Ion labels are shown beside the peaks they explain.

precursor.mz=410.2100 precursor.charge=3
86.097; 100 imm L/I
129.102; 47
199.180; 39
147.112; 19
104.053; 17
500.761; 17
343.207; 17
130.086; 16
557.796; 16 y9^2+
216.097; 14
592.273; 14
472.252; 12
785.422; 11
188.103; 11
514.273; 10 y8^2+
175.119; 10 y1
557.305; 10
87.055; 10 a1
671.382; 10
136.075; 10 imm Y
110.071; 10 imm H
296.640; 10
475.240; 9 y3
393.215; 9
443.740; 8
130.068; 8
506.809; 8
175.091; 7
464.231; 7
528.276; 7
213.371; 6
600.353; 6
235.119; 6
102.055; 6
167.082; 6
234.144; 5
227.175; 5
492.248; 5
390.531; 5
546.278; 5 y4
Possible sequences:
1. NSDRLPAYHR	98%
PTMs: none
Theoretical neutral mass: 1227.6109 Da
Precursor mass error: -2.2 ppm
Matched intensity: 33%
Measured neutral mass: 1227.608 Da
Stretches of unproven order: D3-P6, Y8-H9
Probably co-isolated: LLNTNAKEPAR/3 at m/z 409.57, with b2 227.175, y3 343.207, y4 472.252, y6 671.382, y7 785.422

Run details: The origin of the sample is Maribacter sp. MAR_2009_72. The sample: strain: MAR_2009_72 (DSM 29384); material: cells; medium: HaHa_100V with 0.3 g/L casamino acids; treatment: galactose; dose: 2 g/L; time: harvest at OD600 0.25. Enzymatic digestion was performed using trypsin. Instrument and fragmentation method: Q Exactive HF, HCD.